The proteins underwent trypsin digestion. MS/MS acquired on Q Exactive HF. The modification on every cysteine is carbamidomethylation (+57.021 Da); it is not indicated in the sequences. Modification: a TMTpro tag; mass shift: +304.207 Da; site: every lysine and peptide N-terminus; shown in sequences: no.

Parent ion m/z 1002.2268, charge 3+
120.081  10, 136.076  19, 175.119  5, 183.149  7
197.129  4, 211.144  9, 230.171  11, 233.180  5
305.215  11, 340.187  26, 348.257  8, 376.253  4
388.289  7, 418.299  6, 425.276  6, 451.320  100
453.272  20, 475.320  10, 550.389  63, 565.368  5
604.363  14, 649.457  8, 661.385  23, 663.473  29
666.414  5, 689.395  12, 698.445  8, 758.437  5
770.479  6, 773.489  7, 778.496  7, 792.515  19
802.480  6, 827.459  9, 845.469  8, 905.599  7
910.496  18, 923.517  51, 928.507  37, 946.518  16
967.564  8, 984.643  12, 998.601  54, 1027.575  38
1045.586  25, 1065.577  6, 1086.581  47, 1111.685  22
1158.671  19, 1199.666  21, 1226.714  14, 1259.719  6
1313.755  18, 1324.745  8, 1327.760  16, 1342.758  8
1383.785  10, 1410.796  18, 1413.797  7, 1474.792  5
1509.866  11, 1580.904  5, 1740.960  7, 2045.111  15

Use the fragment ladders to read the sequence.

Precursor (3+) at m/z 1002.2268: neutral mass 3003.659 Da.

Reading from the C-terminal end, the y series starts at water plus a proton (19.018):
y1 175.119: +156.101 = R
y? 689.395: +514.276 = an open gap
y? 802.480: +113.085 = L/I
y? 998.601: +196.121 = a gap that may be P + V (this step gives no order)
y? 1111.685: +113.084 = L/I
y? 1226.714: +115.029 = D
y? 1327.760: +101.046 = T
y? 1474.792: +147.032 = M(+15.99)
From the final y ion to the full peptide (MH+): 1529.87 = an open gap

For the b series, read from the N-terminus and start from a proton (1.007):
b1 376.253: +375.246 = A with the terminal +304.21
b2 475.320: +99.067 = V
b3 604.363: +129.043 = E
b4 661.385: +57.022 = G
b5 758.437: +97.052 = P
b6 845.469: +87.032 = S
b7 946.518: +101.049 = T
b8 1045.586: +99.068 = V
b9 1158.671: +113.085 = L/I
b10 1259.719: +101.048 = T

From b 1259.719, y 1474.792 and the neutral mass: 271.16 = an open gap

Result: AVEGPSTVLT[271.16 Da]M(ox)TDL[196.121 Da]L[514.276 Da]R, incomplete where a mass is shown. Leu and Ile weigh the same, so both are written L.

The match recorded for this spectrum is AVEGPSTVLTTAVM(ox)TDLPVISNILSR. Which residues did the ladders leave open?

271.16 Da is TAV, whose residues add up to 271.153.
196.121 Da is PV, whose residues add up to 196.121.
514.276 Da is SNILS, whose residues add up to 514.275.
The whole peptide comes to 3003.649 Da, against 3003.659 measured.

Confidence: confident
Ion assignments:
  998.60 y(9)
  1027.58 b(8)-H2O
  928.51 b(7)-H2O
  1045.59 b(8)
  661.39 b(4)
  1111.69 y(10)
  1158.67 b(9)
  1410.80 y(13)-CH4SO
  1327.76 y(12)
  946.52 b(7)
  604.36 b(3)
  1226.71 y(11)
  689.40 y(6)
  1509.87 y(14)-CH4SO
  305.22 cleaved tag
  475.32 b(2)
  827.46 b(6)-H2O
  1342.76 b(11)-H2O
  348.26 a(1)
  845.47 b(6)
  1413.80 b(12)-H2O
  1259.72 b(10)
  802.48 y(7)
  1474.79 y(13)
  175.12 y(1)
  1580.90 y(15)-CH4SO
  758.44 b(5)
  376.25 b(1)